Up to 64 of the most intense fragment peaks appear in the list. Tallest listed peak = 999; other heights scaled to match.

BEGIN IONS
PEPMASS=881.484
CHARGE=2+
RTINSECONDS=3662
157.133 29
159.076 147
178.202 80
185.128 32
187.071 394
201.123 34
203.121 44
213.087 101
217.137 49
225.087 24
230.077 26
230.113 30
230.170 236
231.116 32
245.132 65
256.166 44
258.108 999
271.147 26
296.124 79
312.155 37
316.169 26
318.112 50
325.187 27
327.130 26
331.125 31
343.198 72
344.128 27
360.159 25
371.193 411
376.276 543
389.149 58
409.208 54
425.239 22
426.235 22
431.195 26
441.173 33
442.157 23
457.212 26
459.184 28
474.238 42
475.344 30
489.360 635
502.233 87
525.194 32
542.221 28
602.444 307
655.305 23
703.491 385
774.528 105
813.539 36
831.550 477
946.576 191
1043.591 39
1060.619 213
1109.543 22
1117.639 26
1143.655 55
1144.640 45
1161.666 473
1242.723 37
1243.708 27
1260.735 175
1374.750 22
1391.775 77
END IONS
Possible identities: {"DAALMVTNDGATILK[TMT6plex]": "99%"}
Elemental formula: C73[13C]4H133N18[15N]O25S; Bonds covered: 13 of 14; Protein: T-complex protein 1 subunit beta (Cct2, P80314); Observed mass: 1760.953 Da; Stretches of unproven order: D1-A2
Peak identities: 376.276: y1, 489.360: y2, 602.444: y3, 703.491: y4, 774.528: y5, 831.550: y6, 946.576: y7, 1060.619: y8, 1161.666: y9, 1260.735: y10, 1391.775: y11, 187.071: b2, 258.108: b3, 371.193: b4, 502.233: b5, 813.539: y6-18, 1043.591: y8-17, 1143.655: y9-18, 1144.640: y9-17, 1242.723: y10-18, 1243.708: y10-17, 1374.750: y11-17, 159.076: a2, 230.113: a3, 343.198: a4, 474.238: a5, 157.133: int AL-28, 185.128: int AL, 201.123: int VT, 203.121: int MV-28, 217.137: int LM-28, 230.077: int ND, 231.116: int MV, 245.132: int LM, 256.166: int AAL, 316.169: int ALM, 331.125: int TND, 230.170: cleaved tag

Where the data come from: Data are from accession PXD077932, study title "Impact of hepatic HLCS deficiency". In terms of species, the sample is from Mus musculus. Digestion protease: trypsin. Recorded with HCD fragmentation (instrument: Orbitrap Fusion Lumos).